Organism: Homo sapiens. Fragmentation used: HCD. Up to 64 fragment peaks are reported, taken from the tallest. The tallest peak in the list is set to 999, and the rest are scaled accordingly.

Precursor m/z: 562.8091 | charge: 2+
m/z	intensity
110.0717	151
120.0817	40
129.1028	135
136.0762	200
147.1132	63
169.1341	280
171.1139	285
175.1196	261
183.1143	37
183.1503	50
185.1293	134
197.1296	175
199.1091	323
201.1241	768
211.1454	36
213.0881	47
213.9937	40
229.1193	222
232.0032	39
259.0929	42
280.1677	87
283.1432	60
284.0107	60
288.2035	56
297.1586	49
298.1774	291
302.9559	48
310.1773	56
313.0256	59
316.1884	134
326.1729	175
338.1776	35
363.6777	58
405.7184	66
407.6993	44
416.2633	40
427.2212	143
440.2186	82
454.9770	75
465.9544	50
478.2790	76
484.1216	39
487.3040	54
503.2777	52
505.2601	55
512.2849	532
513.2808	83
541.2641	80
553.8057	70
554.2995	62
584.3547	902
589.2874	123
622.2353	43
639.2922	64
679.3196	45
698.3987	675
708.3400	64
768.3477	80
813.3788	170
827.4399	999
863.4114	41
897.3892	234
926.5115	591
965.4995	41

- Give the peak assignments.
  y7: 827.4399
y5: 584.3547
internal-VE-CO: 201.1241
y6: 698.3987
y8: 926.5115
y9^2: 512.2849
b2: 199.1091
b3: 298.1774
a2: 171.1139
internal-PV-CO: 169.1341
y1: 175.1196
internal-VE: 229.1193
internal-PVE: 326.1729
internal-PV: 197.1296
b4: 427.2212
b3-H2O: 280.1677
internal-PVEN: 440.2186
b5: 541.2641
precursor-H2O^2: 553.8057
precursor-NH3^2: 554.2995
internal-NPA: 283.1432
y2: 288.2035
y4: 487.3040
y9-H2O^2: 503.2777
internal-PAQ: 297.1586
y3: 416.2633

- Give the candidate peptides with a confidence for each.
  - TPVENPAQIR (prob. 0.99)

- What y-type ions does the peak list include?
  y1, y2, y3, y4, y5, y6, y7, y8 and y9.

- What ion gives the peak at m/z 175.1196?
  The ion observed at m/z 175.1196 is y1. It represents the last residue (R), charge 1+.

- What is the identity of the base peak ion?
  The m/z 827.4399 peak is y7, meaning the last 7 residues (ENPAQIR), charge 1+.